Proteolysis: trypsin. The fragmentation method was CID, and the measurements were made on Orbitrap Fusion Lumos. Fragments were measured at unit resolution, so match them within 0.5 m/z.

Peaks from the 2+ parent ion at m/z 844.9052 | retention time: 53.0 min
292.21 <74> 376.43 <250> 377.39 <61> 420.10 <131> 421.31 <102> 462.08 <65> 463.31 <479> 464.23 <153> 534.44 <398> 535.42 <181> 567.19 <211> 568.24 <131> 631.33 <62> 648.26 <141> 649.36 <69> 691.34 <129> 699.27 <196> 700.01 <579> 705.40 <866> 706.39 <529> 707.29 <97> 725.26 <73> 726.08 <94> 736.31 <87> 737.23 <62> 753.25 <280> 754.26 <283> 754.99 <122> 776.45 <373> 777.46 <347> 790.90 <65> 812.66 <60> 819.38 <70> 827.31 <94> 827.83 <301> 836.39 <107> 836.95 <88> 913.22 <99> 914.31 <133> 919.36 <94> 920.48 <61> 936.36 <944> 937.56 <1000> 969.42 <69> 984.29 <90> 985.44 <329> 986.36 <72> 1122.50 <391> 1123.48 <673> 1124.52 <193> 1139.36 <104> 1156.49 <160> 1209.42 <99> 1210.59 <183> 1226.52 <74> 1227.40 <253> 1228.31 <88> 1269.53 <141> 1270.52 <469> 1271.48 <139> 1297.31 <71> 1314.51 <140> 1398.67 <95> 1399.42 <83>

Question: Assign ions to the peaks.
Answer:
376.43	y1
463.31	y2
534.44	y3
648.26	y4
705.40	y5
776.45	y6
936.36	y7
1122.50	y8
1269.53	y9
699.27	y10^2
292.21	b2
420.10	b3
567.19	b4
753.25	b5
913.22	b6
984.29	b7
1226.52	b10
631.33	y4-NH3
919.36	y7-NH3
736.31	b5-NH3
1209.42	b10-NH3
725.26	a5
377.39	y1 M+1
464.23	y2 M+1
535.42	y3 M+1
649.36	y4 M+1
920.48	y7-NH3 M+1

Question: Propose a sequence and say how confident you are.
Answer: YQQFWC[+57.0215]AGNASK[+229.1629] - very strong, 99%

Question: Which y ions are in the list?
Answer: y1, y2, y3, y4, y5, y6, y7, y8, y9 and y10.